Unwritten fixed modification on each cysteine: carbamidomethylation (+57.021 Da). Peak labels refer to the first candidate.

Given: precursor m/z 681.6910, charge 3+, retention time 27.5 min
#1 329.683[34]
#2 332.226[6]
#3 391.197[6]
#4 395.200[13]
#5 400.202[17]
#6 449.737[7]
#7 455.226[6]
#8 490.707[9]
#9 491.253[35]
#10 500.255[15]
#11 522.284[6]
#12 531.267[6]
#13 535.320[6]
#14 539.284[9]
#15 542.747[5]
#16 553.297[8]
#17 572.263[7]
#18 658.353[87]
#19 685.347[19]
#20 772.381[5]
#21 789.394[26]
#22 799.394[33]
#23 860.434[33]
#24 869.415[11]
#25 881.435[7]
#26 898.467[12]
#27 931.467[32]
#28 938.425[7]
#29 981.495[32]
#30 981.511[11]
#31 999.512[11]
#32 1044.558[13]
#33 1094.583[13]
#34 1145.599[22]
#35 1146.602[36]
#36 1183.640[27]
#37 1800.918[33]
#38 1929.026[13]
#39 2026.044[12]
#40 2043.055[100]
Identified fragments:
y3 +KGK	332.226
y6 +PND	658.353
y6++	329.683
y7 +M	789.394
y7++	395.200
y8 +A	860.434
y9 +A	931.467
y10 +I	1044.558
y11 +T	1145.599
y17	1800.918
y18 +K	1929.026
b5	572.263
b6 +I	685.347
b7 +N	799.394
b7++	400.202
b8 +V	898.467
b8++	449.737
b9 +T	999.512
b9++	500.255
b11 +IA	1183.640
y7-NH3	772.381
b7-H2O++	391.197
b8-NH3	881.435
b9-H2O	981.495
b9-H2O++	491.253
b10-H2O	1094.583
parent	2043.055
int(PNDK)	455.226
Interpretation: NKAEEINVTIAAMPNDKGK (firm)
PTMs: none
Elemental formula: C86H147N25O30S
Share of listed intensity explained: 84%
Taxon: Brucella abortus

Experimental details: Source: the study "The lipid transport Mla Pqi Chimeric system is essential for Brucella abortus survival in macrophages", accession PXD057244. Taxon: Brucella abortus. The sample: material: cell lysate; extract: Strep-tag affinity pull-down of MpcA (MagStrep XT beads). The digest was prepared with trypsin. Instrument for these spectra: timsTOF Pro.